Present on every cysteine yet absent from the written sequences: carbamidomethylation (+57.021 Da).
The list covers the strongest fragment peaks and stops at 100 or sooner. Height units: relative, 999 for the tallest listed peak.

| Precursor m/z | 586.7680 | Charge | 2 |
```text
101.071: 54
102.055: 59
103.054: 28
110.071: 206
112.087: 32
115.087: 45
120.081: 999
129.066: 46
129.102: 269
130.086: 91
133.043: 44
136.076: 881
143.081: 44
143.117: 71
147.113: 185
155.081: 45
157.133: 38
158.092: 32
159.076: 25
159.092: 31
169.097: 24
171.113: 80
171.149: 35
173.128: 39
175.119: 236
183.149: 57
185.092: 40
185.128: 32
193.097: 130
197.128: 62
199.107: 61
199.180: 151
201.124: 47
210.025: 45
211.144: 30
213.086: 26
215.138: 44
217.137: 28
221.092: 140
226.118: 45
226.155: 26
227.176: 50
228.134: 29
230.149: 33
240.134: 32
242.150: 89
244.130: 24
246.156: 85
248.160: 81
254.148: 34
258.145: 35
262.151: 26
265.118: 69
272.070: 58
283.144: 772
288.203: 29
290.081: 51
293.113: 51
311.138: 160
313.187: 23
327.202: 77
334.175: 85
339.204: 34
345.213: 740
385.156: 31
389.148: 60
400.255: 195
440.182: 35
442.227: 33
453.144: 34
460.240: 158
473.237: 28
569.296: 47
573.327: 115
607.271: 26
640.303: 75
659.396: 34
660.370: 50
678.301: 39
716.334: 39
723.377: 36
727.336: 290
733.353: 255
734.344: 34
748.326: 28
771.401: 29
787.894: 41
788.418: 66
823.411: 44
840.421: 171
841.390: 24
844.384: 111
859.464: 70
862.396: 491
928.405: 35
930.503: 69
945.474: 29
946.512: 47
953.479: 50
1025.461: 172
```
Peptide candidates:
#1 FYECIDPTK (high)
Mods: only the fixed ones | Chemical formula: C53H77N11O17S | Monoisotopic mass: 1171.5220 Da | Explained intensity: 61% | Cleavages seen: 8 of 8 | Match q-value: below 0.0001 | Protein: Sodium channel protein type 7 subunit alpha (Scn7a, B1AYL1) | Residues: 1084-1092 | Order not fixed by the main ion series: none
Explained peaks: [(120.081, "F immonium"), (136.076, "Y immonium"), (283.144, "a2"), (345.213, "y3"), (862.396, "y7"), (129.102, "y1-H2O"), (733.353, "y6"), (147.113, "y1"), (1025.461, "y8"), (311.138, "b2"), (460.240, "y4"), (573.327, "y5"), (844.384, "y7-H2O"), (130.086, "y1-NH3"), (248.160, "y2"), (171.113, "internal-PT-CO"), (327.202, "y3-H2O"), (265.118, "internal-YE-CO"), (199.107, "internal-PT"), (389.148, "internal-CID"), (102.055, "E immonium"), (272.070, "internal-EC-H2O"), (290.081, "internal-EC"), (293.113, "internal-YE"), (133.043, "C(cam) immonium"), (185.092, "internal-DP-CO"), (716.334, "y6-NH3"), (440.182, "b3"), (453.144, "internal-YEC"), (230.149, "y2-H2O"), (442.227, "y4-H2O"), (213.086, "internal-DP")]

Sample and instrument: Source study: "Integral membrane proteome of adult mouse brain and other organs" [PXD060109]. Organism: Mus musculus. Experimental condition: genotype: wild type; material: lung; extract: integral membrane fraction (carbonate-extracted); time: adult. The proteins underwent trypsin digestion.